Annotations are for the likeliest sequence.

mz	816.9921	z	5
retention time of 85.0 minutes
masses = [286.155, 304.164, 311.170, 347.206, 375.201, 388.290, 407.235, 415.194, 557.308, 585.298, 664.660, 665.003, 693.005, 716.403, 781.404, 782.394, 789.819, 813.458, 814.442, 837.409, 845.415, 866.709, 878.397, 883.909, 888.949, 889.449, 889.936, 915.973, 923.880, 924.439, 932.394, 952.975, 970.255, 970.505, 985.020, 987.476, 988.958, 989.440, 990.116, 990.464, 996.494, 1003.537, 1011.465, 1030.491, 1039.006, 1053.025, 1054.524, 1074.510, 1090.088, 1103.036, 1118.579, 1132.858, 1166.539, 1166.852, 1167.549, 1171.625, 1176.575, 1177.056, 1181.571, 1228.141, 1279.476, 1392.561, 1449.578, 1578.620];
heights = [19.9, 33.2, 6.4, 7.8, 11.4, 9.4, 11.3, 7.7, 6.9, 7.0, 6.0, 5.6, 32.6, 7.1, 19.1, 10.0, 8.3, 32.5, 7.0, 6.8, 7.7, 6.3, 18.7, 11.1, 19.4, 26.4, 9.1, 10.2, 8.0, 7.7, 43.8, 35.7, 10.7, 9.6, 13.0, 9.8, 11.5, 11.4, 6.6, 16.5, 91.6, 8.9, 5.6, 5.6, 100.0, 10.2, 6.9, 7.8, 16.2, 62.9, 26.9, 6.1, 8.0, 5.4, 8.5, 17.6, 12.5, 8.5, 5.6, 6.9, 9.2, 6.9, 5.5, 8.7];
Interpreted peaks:
m/z 388.290: y3
m/z 1118.579: y10
m/z 781.404: y13++
m/z 888.949: y15++
m/z 952.975: y17++
m/z 996.494: y18++
m/z 664.660: y18+++
m/z 1053.025: y19++
m/z 286.155: b2
m/z 415.194: b3
m/z 585.298: b5
m/z 932.394: b15++
m/z 988.958: b16++
m/z 1003.537: y9-H2O
m/z 987.476: y18-H2O++
m/z 557.308: a5
m/z 889.449: y15++ 13C
Call: WVEGITSEGYHYYYDLISGASQWEKPEGFQGDLKK [0.90]
Mods: none
Calculated mass: 4079.9218 Da
Mass error: +0.6 ppm
Intensity explained: 36%
Bonds covered: 11 of 34
Stretches of unproven order: W1-V2, G4-I5, T6-D15, G19-A20, S21-Q22, W23-K25, P26-D32, L33-K35

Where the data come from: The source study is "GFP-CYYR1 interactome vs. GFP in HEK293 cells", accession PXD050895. Material from Homo sapiens was analysed. Experimental condition: strain: HEK293; material: cell lysate; extract: GFP-Trap affinity pull-down. Digestion: trypsin. The spectra come from Q Exactive HF-X, and fragmentation was by HCD.